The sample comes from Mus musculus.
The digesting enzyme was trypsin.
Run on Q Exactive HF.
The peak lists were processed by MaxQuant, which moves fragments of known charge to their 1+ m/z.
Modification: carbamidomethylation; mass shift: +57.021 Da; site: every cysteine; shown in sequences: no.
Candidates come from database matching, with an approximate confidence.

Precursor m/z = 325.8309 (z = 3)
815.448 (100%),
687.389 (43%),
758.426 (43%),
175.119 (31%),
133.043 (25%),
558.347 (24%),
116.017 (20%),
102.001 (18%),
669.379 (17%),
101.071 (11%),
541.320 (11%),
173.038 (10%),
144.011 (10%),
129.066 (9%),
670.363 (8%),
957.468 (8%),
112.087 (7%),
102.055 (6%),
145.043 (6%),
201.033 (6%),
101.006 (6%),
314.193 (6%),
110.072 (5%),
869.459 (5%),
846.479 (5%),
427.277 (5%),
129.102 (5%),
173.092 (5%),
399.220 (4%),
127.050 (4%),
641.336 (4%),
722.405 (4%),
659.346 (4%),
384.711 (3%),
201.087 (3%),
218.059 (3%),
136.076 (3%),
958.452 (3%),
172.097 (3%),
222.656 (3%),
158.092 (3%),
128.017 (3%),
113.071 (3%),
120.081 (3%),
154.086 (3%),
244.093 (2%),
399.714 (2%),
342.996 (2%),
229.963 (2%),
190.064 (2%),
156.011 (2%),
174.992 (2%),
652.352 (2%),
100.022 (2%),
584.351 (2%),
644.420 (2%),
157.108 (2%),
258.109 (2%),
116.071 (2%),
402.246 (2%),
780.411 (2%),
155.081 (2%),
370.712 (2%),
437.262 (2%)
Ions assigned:
175.119 → y1 +R
222.656 → y3²⁺ +IR
558.347 → y4 +N
687.389 → y5 +E
758.426 → y6 +A
815.448 → y7 +G
218.059 → b2 +CG
157.108 → y1-H2O
158.092 → y1-NH3
314.193 → y2-NH3
427.277 → y3-NH3
541.320 → y4-NH3
669.379 → y5-H2O
670.363 → y5-NH3
370.712 → y6-H2O²⁺
399.220 → y7-H2O²⁺
399.714 → y7-NH3²⁺
133.043 → a1
190.064 → a2
101.071 → internal GA-CO
129.066 → internal GA
173.092 → internal AE-CO
201.087 → internal AE
244.093 → internal EN
258.109 → internal GAE
102.055 → immonium E
112.087 → immonium R-NH3
Peptide: CGAENIRR
Estimated confidence: confident, 99%
Other candidates: none close
Modified residues: only the fixed ones; Elemental formula: C37H66N16O13S; Calculated mass: 974.4716 Da; Precursor mass error: -0.7 ppm; Share of listed intensity explained: 70%; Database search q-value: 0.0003; From protein: Ferrochelatase, mitochondrial (Fech, P22315); Species: Mus musculus; Observed mass: 974.471 Da